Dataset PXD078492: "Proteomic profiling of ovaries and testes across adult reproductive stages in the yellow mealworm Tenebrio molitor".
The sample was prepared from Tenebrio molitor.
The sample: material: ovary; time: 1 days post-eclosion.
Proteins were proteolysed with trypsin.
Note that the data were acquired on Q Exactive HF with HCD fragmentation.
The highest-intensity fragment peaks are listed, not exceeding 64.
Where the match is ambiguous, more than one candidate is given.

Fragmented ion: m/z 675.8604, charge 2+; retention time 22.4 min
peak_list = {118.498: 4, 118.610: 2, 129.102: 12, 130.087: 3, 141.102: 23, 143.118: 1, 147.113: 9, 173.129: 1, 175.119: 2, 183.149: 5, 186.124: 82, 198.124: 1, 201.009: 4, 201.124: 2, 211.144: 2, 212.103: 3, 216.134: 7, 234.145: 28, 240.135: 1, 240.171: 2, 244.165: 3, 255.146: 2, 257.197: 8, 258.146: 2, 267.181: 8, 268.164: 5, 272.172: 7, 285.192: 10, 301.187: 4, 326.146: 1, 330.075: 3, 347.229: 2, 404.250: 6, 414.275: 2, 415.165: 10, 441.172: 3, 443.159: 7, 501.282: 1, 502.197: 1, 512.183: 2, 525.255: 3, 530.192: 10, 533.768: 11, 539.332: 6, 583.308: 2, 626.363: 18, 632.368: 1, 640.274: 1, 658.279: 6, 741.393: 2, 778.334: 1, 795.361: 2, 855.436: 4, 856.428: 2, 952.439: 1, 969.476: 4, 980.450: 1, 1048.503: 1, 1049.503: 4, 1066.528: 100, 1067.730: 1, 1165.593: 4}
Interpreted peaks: {"175.12": "y1", "186.12": "b1", "212.10": "int(PN)", "255.15": "y2-NH3", "257.20": "a2", "267.18": "b2-H2O", "268.16": "b2-NH3", "272.17": "y2", "285.19": "b2", "326.15": "int(PNN)", "441.17": "int(PNND)", "525.26": "y10-NH3²⁺", "533.77": "y10²⁺", "539.33": "y5", "583.31": "y11²⁺", "626.36": "y6", "741.39": "y7", "795.36": "b7-NH3", "855.44": "y8", "969.48": "y9", "1049.50": "y10-NH3", "1066.53": "y10", "1165.59": "y11"}
Top candidate: [Carbamidomethyl]-KVPNNDSPAVPR
Posterior probability: 0.85
Lower-ranked matches: none of these, probability 0.15
Modified residues: carbamidomethylation on the N-terminus
Calculated mass: 1349.7052 Da
Mass error: +0.8 ppm
Matched intensity: 63%
Measured neutral mass: 1349.706 Da
Order taken from the database: P8-V10